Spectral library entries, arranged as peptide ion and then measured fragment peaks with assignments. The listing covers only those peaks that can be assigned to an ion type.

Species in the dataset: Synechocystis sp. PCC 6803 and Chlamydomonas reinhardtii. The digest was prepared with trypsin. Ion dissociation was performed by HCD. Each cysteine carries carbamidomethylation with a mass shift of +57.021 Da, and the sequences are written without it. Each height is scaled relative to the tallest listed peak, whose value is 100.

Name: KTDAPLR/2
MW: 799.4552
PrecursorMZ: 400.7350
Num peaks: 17
158.09 2 y1-NH3
175.12 20 y1
212.14 3 b2-H2O
213.12 2 b2-NH3
230.15 3 b2
271.18 2 y2-NH3
368.23 12 y3-NH3
385.25 14 y3
391.73 9 prec-H2O²⁺
392.22 11 prec-NH3²⁺
416.21 3 b4
439.26 3 y4-NH3
456.29 78 y4
571.32 58 y5
626.35 3 b6
654.36 12 y6-H2O
672.37 100 y6
Chance of being right: 99%

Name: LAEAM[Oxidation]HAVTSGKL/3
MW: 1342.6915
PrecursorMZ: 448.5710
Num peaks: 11
157.13 74 a2
185.13 33 b2
260.20 23 y2
317.22 19 y3
505.29 100 y5
580.29 20 y11²⁺
604.37 29 y6
615.81 19 y12²⁺
675.40 18 y7
812.46 25 y8
1030.55 20 y10
Chance of being right: 99%

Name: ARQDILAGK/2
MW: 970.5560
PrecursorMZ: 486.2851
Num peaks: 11
129.10 82 y1-H2O
130.09 44 y1-NH3
147.11 31 y1
186.12 47 y2-H2O
204.13 72 y2
275.17 39 y3
471.23 78 b4
584.31 48 b5
697.40 100 b6
740.44 52 a7
768.44 63 b7
Chance of being right: 99%